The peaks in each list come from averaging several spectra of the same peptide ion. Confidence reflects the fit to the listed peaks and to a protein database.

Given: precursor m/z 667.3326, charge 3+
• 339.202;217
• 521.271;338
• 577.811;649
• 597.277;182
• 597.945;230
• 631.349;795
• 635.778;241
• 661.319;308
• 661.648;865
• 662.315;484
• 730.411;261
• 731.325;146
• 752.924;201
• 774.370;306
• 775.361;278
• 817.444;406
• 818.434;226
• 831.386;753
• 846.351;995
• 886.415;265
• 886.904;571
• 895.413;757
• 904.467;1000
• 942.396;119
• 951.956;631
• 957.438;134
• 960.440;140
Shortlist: {"PLQNYN(+0.98)DIHSSVLQSQR": "90%", "PLQN(+0.98)YNDIHSSVLQSQR": "5%"}
Mods: deamidation on N6 | Chemical formula: C85H134N26O30 | Theoretical neutral mass: 1998.9759 Da | Residues the ladder does not order: Y5-N6, L13-R17
Annotation, assuming the first: b3 339.202 | y9²⁺ 521.271 | y10²⁺ 577.811 | y15³⁺ 597.277 | y5 631.349 | b11²⁺ 635.778 | precursor-H2O³⁺ 661.319 | precursor-NH3³⁺ 661.648 | y6 730.411 | b6 731.325 | y13²⁺ 774.370 | y7 817.444 | y7 M+1 818.434 | y14²⁺ 831.386 | b7 846.351 | y15-H2O²⁺ 886.415 | y15-NH3²⁺ 886.904 | y15²⁺ 895.413 | y8 904.467 | b8-NH3 942.396 | y16²⁺ 951.956

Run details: This sample is of Zea mays origin. The spectra were recorded with CID fragmentation.